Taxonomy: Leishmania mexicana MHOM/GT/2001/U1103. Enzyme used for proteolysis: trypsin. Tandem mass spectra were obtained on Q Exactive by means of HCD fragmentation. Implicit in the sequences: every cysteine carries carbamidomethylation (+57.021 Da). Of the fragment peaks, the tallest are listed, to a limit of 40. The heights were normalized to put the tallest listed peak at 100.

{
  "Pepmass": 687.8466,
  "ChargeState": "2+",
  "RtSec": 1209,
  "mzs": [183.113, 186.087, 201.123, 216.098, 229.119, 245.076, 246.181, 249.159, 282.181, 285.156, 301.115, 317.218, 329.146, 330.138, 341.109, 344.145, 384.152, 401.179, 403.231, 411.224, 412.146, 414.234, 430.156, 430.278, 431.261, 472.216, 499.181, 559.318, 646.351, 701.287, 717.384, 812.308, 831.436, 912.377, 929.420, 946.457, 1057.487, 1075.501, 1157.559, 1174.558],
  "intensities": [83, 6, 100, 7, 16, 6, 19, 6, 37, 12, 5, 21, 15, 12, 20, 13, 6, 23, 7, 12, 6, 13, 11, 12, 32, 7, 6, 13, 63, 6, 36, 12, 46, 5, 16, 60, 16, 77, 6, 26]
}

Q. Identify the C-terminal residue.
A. It is lysine (K).

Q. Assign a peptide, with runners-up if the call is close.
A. VTVEDNASQNAVK
ID confidence: confident, 99%

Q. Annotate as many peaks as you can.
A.
b2-H2O+: 183.113
int. NA: 186.087
b2+: 201.123
int. SQ: 216.098
int. VE: 229.119
int. ED: 245.076
y2+: 246.181
b3-H2O+: 282.181
int. NAV: 285.156
int. DNA: 301.115
y3+: 317.218
int. SQN: 330.138
int. VED: 344.145
int. NASQ: 401.179
b4-H2O+: 411.224
y4-NH3+: 414.234
int. EDNA: 430.156
y4+: 431.261
y5+: 559.318
y6+: 646.351
y7+: 717.384
y8+: 831.436
y9+: 946.457
y10-H2O+: 1057.487
y10+: 1075.501
y11+: 1174.558

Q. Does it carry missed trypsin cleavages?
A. No.